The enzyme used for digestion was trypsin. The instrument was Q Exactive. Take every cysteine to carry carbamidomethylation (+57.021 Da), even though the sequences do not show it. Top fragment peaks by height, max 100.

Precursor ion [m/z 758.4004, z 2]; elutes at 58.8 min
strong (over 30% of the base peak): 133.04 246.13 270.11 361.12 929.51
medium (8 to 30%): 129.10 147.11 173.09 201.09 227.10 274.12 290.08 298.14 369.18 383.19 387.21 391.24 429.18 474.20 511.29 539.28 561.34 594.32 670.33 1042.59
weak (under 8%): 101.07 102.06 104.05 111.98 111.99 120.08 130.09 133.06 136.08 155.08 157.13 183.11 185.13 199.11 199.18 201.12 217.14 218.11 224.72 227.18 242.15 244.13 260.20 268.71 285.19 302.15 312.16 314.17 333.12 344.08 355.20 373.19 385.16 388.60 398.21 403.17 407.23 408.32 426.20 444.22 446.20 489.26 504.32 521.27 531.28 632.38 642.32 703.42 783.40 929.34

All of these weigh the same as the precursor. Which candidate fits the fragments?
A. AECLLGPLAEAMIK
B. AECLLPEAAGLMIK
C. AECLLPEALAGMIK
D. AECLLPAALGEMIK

The answer is B. Matched b and y ion counts: 8 for A, 12 for B, 10 for C and 8 for D.

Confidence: 99%
Annotation:
- E immonium, 102.06
- M immonium, 104.05
- y1-H2O, 129.10
- y1-NH3, 130.09
- C(cam) immonium, 133.04
- y1, 147.11
- a2, 173.09
- b2, 201.09
- int AGL, 242.15
- y2, 260.20
- int PEA, 298.14
- int GLM, 302.15
- a3, 333.12
- b3, 361.12
- int PEAA, 369.18
- int AGLM, 373.19
- int ECL-H2O, 385.16
- int CLL, 387.21
- y3, 391.24
- int ECL, 403.17
- int PEAAG, 426.20
- a4, 446.20
- b4, 474.20
- y4, 504.32
- int PEAAGL, 539.28
- y5, 561.34
- y6, 632.38
- y7, 703.42
- y9, 929.51
- y10, 1042.59